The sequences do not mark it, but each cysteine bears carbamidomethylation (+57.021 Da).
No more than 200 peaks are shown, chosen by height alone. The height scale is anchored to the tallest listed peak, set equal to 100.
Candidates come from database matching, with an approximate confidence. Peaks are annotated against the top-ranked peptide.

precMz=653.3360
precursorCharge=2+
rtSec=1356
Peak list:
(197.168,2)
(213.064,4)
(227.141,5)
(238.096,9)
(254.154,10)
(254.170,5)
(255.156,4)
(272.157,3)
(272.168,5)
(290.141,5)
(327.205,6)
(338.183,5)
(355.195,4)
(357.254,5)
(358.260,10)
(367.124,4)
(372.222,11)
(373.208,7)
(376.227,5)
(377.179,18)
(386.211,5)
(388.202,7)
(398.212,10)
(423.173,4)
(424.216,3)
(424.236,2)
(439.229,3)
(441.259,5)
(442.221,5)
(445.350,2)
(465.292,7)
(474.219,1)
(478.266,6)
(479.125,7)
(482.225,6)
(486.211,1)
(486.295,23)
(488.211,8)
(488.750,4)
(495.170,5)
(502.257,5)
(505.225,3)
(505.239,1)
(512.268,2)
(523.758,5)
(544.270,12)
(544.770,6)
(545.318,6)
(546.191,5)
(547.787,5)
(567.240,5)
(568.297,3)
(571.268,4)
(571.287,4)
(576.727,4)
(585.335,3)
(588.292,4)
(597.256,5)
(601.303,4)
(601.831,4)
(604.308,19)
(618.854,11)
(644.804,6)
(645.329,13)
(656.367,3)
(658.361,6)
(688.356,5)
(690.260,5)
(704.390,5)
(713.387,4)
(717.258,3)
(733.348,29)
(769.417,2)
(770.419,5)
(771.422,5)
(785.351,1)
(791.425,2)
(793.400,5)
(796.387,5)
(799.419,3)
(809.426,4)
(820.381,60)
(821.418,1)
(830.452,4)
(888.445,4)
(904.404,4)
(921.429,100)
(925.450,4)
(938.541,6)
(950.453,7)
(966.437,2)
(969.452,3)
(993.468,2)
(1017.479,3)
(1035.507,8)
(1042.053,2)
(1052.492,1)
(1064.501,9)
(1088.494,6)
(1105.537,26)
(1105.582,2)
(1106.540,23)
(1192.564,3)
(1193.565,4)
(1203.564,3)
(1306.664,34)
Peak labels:
y2 +DR 290.141
y3 +S 377.179
y4 +Q 505.239
y5 +V 604.308
y6 +E 733.348
y7 +S 820.381
y8 +T 921.429
y10 +AL 1105.537
y11 +S 1192.564
b3 +LSA 272.157
b5 +LT 486.295
y4-NH3 488.211
y8-NH3 904.404
y9-NH3 1017.479
y10-H2O²⁺ 544.270
y11-NH3²⁺ 588.292
b3-H2O 254.154
int(SALT) 373.208
b3-H2O+i 255.156
y10-H2O²⁺+i 544.770
y10+i 1106.540
y11+i 1193.565
Shortlist:
- LSALTSEVQSDR (very high, 99%)
Modifications: none
Precursor error: +0.2 ppm
Share of listed intensity explained: 47%
Bonds covered: 10 of 11
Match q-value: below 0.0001
Observed mass: 1304.657 Da
Stretches of unproven order: D11-R12
Likely co-fragmented peptide: FAM[Oxidation]GDPSNVPAGK (2+), giving y4 372.222, b4 423.173, y6 585.335, y8 769.417

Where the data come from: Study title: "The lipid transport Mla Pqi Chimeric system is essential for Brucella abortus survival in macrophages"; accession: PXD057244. Organism(s): Brucella abortus. Experimental condition: material: cell lysate; extract: Strep-tag affinity pull-down of MpcA (MagStrep XT beads). Digestion protease: trypsin. Instrument used: timsTOF Pro.